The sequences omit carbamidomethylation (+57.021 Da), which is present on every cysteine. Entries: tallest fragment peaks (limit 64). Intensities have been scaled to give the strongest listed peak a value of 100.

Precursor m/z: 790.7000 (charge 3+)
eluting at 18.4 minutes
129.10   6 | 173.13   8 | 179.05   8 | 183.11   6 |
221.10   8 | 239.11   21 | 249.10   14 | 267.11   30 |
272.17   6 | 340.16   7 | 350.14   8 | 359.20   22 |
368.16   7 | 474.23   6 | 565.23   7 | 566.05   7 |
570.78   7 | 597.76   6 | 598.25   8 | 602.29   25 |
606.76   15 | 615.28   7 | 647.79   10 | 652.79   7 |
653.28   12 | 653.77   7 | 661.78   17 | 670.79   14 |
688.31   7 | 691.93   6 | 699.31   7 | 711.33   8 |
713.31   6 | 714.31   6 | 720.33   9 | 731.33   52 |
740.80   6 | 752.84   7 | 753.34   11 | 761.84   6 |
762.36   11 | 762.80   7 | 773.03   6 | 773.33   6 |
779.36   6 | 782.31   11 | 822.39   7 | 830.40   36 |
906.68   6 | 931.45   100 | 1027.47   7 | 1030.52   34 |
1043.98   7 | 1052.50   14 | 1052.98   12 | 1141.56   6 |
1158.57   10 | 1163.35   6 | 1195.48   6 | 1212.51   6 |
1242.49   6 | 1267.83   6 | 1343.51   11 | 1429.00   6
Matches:
- EHTNTKQDEEQVTVEQDSPR (almost certain, 99%)
Precursor error: +2.1 ppm; Bonds covered: 11 of 19; Neutral mass: 2369.078 Da
What each peak is: y2 +PR at 272.17; y3 +S at 359.20; y4 +D at 474.23; y5 +Q at 602.29; y6 +E at 731.33; y7 +V at 830.40; y8 +T at 931.45; y9 +V at 1030.52; y10 +Q at 1158.57; y18^2+ at 1052.50; b2 +EH at 267.11; b3 +T at 368.16; b10 at 1212.51; b10^2+ at 606.76; b11^2+ +Q at 670.79; b12^2+ +V at 720.33; y6-NH3 at 714.31; y10-NH3 at 1141.56; y10-H2O^2+ at 570.78; y18-NH3^2+ at 1043.98; b2-H2O at 249.10; b3-H2O at 350.14; b5-H2O at 565.23; b10-NH3 at 1195.48; b10-H2O^2+ at 597.76; b10-NH3^2+ at 598.25; b11-H2O^2+ at 661.78; b13-H2O^2+ at 761.84; a2 at 239.11; a3 at 340.16

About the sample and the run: The data were collected using HCD fragmentation. The sample consists of synthetic peptides.